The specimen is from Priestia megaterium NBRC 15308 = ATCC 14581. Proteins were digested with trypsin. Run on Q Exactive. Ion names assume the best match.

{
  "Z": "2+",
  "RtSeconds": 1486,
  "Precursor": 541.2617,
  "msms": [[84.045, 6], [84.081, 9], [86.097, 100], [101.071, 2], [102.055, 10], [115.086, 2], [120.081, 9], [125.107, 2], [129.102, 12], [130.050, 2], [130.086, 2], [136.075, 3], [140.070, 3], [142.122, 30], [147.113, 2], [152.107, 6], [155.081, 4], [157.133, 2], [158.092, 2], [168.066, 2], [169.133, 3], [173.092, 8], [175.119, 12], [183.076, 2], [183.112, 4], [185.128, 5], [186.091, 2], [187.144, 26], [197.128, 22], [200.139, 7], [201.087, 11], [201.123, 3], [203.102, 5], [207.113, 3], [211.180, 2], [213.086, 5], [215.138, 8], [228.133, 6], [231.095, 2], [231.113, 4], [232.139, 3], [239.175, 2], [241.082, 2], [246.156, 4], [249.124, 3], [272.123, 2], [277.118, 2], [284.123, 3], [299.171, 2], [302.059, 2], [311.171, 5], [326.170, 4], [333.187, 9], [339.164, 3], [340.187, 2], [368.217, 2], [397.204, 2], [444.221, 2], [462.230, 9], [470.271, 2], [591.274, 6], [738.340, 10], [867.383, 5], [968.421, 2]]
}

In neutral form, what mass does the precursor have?
That works out to 1080.509 Da: (m/z − 1.00728) × 2.

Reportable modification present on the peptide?
The answer is no.

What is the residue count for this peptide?
Residue count: 9.

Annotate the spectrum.
| m/z | ion |
|---|---|
| 175.12 | y(1) |
| 246.16 | y(2) |
| 333.19 | y(3) |
| 462.23 | y(4) |
| 591.27 | y(5) |
| 738.34 | y(6) |
| 867.38 | y(7) |
| 215.14 | b(2) |
| 158.09 | y(1)-NH3 |
| 444.22 | y(4)-H2O |
| 197.13 | b(2)-H2O |
| 326.17 | b(3)-H2O |
| 187.14 | a(2) |
| 249.12 | int EF-CO |
| 277.12 | int EF |
| 84.05 | imm(E-H2O) |
| 86.10 | imm(L/I) |
| 102.06 | imm(E) |
| 120.08 | imm(F) |

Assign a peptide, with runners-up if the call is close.
ITEFEESAR [99%]

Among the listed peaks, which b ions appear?
b2.

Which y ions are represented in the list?
y1, y2, y3, y4, y5, y6 and y7.

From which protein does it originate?
DNA topoisomerase 4 subunit A (parC, A0A0B6AGV7), residues 724 to 732.